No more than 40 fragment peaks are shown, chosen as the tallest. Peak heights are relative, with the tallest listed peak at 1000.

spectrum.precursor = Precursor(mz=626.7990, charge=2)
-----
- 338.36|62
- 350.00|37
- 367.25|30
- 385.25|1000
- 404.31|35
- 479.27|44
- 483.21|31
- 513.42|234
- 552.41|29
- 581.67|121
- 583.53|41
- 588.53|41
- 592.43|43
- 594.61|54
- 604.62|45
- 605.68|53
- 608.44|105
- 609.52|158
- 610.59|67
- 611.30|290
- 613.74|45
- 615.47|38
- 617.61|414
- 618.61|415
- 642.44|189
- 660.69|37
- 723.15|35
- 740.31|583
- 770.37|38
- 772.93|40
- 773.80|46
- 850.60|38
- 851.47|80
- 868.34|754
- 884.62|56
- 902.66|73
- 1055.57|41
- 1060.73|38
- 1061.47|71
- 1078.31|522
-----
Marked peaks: [(367.25, "y3-H2O+"), (385.25, "y3+"), (513.42, "y5+"), (592.43, "y6-H2O+"), (617.61, "p-H2O++"), (740.31, "b7+"), (868.34, "b9+"), (1061.47, "b11-NH3+"), (1078.31, "b11+")]
Peptide candidates:
1) ESQGQP(+15.99)PGAPP(+15.99)R - 30%
2) ESQGQPP(+15.99)GAPP(+15.99)R - 25%
3) ESQGQP(+15.99)PGAP(+15.99)PR - 15%
4) ESQGQPP(+15.99)GAP(+15.99)PR - 15%
5) something unlisted - 15%
The fragments leave the site open.

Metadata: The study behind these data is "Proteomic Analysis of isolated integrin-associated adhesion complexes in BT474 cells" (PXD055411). Taxon: Homo sapiens. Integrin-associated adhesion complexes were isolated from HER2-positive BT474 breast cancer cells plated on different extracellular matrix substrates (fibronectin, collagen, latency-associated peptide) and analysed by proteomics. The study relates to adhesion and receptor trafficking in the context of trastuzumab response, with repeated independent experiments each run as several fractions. Experimental condition: strain: BT474; material: isolated integrin-associated adhesion complexes. Acquired on LTQ FT. Fragment m/z values are accurate only to about 0.5.